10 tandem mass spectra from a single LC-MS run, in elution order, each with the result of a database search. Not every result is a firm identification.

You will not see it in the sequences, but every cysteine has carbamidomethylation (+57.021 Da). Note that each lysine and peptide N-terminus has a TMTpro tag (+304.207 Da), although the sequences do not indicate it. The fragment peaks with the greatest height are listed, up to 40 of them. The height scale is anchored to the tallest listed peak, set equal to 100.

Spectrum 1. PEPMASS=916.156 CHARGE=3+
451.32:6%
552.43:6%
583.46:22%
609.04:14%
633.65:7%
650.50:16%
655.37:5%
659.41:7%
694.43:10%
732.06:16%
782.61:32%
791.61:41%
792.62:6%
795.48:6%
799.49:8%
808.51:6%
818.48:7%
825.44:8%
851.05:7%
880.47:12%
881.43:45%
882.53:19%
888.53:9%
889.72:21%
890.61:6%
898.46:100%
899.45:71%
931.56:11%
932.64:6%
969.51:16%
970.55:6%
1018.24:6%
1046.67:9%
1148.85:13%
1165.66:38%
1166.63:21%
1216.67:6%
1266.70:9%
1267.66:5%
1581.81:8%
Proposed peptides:
1) HNVYIN[Deamidated]GITYTPVSSTNEK | good
Source protein: Alpha-2-macroglobulin (A2M, P01023)
Annotated peaks:
451.32  y1
552.43  b7^2+
583.46  y8^2+
609.04  b8^2+
650.50  b9-H2O^2+
655.37  b3
659.41  b9^2+
694.43  y3
732.06  b10-H2O^2+
782.61  b11-H2O^2+
791.61  b11^2+
795.48  y4
818.48  b4
851.05  y13^2+
880.47  b13-H2O^2+
882.53  y5
889.72  b13^2+
931.56  b5
932.64  b5 M+1
969.51  y6
970.55  y6 M+1
1018.24  b16-H2O^2+
1046.67  y16^2+ or b6
1148.85  b18^2+
1165.66  y8
1166.63  y8 M+1
1216.67  b8
1266.70  y9
1267.66  y9 M+1
1581.81  b11

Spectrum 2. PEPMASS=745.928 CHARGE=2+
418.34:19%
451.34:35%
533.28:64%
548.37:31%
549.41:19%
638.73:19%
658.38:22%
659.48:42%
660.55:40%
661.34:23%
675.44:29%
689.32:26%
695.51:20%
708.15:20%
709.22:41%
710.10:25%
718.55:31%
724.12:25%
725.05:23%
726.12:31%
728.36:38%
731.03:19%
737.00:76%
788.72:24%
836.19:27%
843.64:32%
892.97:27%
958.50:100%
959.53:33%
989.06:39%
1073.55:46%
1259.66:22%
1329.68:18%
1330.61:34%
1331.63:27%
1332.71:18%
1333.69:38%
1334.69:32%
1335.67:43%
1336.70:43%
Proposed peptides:
1) LN[Deamidated]GVTLNLEGR | firm
Source protein: Contactin-associated protein 1 (CNTNAP1, P78357)
Annotated peaks:
418.34  b1
451.34  y8^2+
533.28  b2
689.32  b4
737.00  prec-H2O^2+
958.50  y9
959.53  y9 M+1
1073.55  y10
1259.66  b9

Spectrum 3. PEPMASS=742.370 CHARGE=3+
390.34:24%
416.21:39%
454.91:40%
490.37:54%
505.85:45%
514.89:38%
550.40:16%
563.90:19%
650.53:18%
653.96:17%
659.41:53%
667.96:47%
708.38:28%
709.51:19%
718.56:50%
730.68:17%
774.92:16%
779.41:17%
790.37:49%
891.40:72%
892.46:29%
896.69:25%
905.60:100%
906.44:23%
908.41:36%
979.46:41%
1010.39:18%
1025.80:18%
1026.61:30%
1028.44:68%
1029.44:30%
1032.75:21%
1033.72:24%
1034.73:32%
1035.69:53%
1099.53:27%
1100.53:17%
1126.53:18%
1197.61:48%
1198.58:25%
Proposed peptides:
1) TSGSAAEAFAHTMQDLQR | firm
Source protein: Retinol-binding protein 3 (RBP3, P10745) | Specificity: one end was not made by the enzyme
Annotated peaks:
390.34  b6^2+
416.21  y3
514.89  y8^2+
550.40  y9^2+ or b3
563.90  b9^2+
650.53  y11-H2O^2+
659.41  y5 or y11^2+
667.96  b11^2+
708.38  b5
718.56  b12^2+
774.92  b13-H2O^2+
779.41  b6
790.37  y6
891.40  y7
892.46  y7 M+1
905.60  b15^2+
908.41  b7
979.46  b8
1010.39  y8-H2O
1025.80  b17^2+
1028.44  y8
1029.44  y8 M+1
1099.53  y9
1100.53  y9 M+1
1126.53  b9
1197.61  b10
1198.58  b10 M+1

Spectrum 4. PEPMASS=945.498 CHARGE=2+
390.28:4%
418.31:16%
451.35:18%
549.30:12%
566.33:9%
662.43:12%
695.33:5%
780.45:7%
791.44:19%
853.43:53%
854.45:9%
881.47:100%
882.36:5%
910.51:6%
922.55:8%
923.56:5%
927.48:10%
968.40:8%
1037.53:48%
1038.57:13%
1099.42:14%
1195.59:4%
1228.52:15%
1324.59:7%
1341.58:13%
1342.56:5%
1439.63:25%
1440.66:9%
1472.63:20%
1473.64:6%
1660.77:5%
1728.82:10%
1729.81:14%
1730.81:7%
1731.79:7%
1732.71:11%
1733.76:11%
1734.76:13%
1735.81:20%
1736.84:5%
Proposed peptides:
1) LMIEMDGTEN[Deamidated]K | firm
Source protein: Alpha-enolase (ENO1, P06733)
Annotated peaks:
390.28  a1
418.31  b1
451.35  y1
549.30  b2
566.33  y2
662.43  b3
695.33  y3
791.44  b4
853.43  y5
854.45  y5 M+1
922.55  b5
923.56  b5 M+1
968.40  y6
1037.53  b6
1038.57  b6 M+1
1099.42  y7
1195.59  b8
1228.52  y8
1341.58  y9
1342.56  y9 M+1
1439.63  b10
1440.66  b10 M+1
1472.63  y10
1473.64  y10 M+1

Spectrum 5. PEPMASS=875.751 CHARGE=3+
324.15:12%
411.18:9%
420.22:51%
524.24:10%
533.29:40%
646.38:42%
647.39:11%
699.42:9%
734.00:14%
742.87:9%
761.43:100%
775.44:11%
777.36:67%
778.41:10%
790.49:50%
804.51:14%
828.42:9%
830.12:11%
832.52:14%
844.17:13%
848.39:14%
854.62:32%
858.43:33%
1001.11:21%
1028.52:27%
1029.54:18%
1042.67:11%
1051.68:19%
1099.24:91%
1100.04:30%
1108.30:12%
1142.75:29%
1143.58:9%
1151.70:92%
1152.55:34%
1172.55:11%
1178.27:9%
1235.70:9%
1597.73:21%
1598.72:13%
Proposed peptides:
1) CNPYMDSPQSIGFQATISAPH | good
Source protein: Protein-L-isoaspartate(D-aspartate) O-methyltransferase (PCMT1, P22061) | Specificity: one end was not made by the enzyme
Annotated peaks:
324.15  y3
411.18  y4
420.22  b4^2+
524.24  y5
699.42  b9^2+
734.00  b10-H2O^2+
742.87  b10^2+
790.49  b11-H2O^2+
1001.11  b15^2+
1028.52  y10
1029.54  y10 M+1
1042.67  b16-H2O^2+
1051.68  b16^2+
1099.24  b17-H2O^2+
1108.30  b17^2+
1142.75  b18-H2O^2+
1151.70  b18^2+
1172.55  b7
1178.27  b19-H2O^2+
1235.70  b20^2+
1597.73  b11
1598.72  b11 M+1

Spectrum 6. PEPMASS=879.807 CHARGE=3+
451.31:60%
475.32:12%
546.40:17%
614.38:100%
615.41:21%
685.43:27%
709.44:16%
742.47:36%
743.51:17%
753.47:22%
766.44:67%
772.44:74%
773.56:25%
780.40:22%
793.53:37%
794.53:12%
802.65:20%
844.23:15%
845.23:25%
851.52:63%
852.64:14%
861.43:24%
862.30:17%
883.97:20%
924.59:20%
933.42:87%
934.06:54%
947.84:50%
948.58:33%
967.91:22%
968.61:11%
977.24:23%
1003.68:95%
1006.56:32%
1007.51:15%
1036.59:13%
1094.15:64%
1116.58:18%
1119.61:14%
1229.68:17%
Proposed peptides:
1) GIAGR[Deamidated]QDILDDSGYVSAYK | firm
Source protein: Tubulin polymerization-promoting protein family member 3 (TPPP3, Q9BW30)
Annotated peaks:
451.31  y1
475.32  b2
546.40  b3
614.38  y2
685.43  y3
742.47  b5-H2O
743.51  b5-H2O M+1
772.44  y4
773.56  y4 M+1
793.53  b13-H2O^2+
802.65  b13^2+
883.97  b14^2+
924.59  b15-H2O^2+
933.42  b15^2+
977.24  b16^2+
1003.68  b7 or b17-H2O^2+
1094.15  b18^2+
1116.58  b8
1229.68  b9

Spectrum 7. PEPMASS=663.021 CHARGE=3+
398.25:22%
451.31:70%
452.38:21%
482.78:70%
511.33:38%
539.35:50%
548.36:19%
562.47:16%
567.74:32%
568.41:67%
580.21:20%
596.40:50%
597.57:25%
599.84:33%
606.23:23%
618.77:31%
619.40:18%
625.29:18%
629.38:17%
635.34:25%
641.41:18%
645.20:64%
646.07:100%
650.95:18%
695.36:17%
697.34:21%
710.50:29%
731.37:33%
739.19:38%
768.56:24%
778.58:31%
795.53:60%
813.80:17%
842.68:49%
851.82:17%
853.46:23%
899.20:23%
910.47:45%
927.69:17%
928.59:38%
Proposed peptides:
1) TDMIQALGGVEGILEH | good
Source protein: Pre-mRNA-processing-splicing factor 8 (PRPF8, Q6P2Q9) | Specificity: one end was not made by the enzyme
Annotated peaks:
398.25  y3
511.33  y4
567.74  b8^2+
568.41  y5
596.40  b9^2+
646.07  b10^2+
697.34  y6
710.50  b11^2+
739.19  b12^2+
795.53  b13^2+
853.46  y8
910.47  y9

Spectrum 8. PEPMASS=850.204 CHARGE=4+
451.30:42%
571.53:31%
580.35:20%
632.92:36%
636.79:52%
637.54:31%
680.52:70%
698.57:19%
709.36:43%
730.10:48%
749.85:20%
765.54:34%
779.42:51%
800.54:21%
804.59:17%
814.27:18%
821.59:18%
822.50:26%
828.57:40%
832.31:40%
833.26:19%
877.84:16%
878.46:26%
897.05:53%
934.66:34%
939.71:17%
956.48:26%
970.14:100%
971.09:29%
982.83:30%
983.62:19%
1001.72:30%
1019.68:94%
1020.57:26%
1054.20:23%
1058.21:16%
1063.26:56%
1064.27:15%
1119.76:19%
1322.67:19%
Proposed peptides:
1) SEM[Oxidation]EEALTAITEELAVSMKEEK isolated at M+1 | firm
Source protein: Neurofilament medium polypeptide (NEFM, P07197)
Annotated peaks:
451.30  y1
571.53  y4^2+
580.35  y2
680.52  y6^2+
698.57  b10^2+
709.36  y3
765.54  y8^2+
779.42  b4-H2O
804.59  b12-H2O^2+
877.84  b13^2+
934.66  b14^2+
970.14  b15^2+
1001.72  y12^2+
1019.68  b16^2+
1054.20  b17-H2O^2+
1058.21  y13^2+
1063.26  b17^2+
1119.76  b18-H2O^2+

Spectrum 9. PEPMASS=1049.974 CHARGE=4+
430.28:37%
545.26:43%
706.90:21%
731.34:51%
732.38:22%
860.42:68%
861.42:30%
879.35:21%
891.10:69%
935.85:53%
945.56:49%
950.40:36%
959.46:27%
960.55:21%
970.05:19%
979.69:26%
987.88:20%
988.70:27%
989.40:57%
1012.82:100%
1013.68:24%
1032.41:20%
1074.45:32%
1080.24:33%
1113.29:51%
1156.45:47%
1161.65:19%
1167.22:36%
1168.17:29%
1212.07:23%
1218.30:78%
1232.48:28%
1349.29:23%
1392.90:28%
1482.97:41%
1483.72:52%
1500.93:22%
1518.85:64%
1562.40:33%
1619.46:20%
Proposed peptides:
1) SMN[Deamidated]GALAFVDTSDCTVMNIAEHYMASDVEWDPTGR isolated at M+1 | good
Source protein: Eukaryotic translation initiation factor 3 subunit B (EIF3B, P55884)
Annotated peaks:
430.28  y4
545.26  y5
706.90  b11^2+
731.34  y6
732.38  y6 M+1
860.42  y7
861.42  y7 M+1
879.35  b6
950.40  b7
959.46  y8
987.88  b16^2+
989.40  y17^2+
1074.45  y9
1167.22  b19^2+
1232.48  y11
1349.29  y23^2+
1392.90  y24^2+
1482.97  b24^2+
1500.93  y26^2+
1619.46  b27^2+

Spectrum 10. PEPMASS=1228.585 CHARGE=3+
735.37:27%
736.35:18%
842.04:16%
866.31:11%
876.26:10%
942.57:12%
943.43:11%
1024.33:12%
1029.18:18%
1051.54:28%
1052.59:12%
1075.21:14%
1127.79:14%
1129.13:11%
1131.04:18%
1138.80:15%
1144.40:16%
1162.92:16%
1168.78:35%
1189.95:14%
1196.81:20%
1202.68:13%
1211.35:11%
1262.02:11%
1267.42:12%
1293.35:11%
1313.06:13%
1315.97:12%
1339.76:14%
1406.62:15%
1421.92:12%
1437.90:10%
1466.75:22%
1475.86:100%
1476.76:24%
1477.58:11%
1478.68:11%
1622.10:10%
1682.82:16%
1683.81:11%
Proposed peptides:
1) DIWFGTPEGEFVSMGVISDGNSYGVPDDLLY | tentative
Annotated peaks:
735.37  y6
866.31  b4
1029.18  b16^2+
1129.13  b18^2+
1315.97  b22^2+
1682.82  b12
1683.81  b12 M+1

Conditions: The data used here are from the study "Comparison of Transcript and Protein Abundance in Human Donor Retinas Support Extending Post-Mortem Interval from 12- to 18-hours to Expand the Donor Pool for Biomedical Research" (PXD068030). The biological source of the sample is Homo sapiens. The study tested whether extending the post-mortem interval from 12 to 18 hours changes transcript and protein abundance in human donor retinas. Paired eyes from 7 donors were used: the right eye retina was preserved at 12 hours and the left eye at 18 hours. Proteins were measured by TMTpro 16-plex quantitative proteomics, with all samples in one multiplex split into high-pH fractions. Protease for the digest: trypsin. Fragment spectra were generated by CID and measured on Orbitrap Eclipse. Fragment m/z values are accurate only to about 0.5.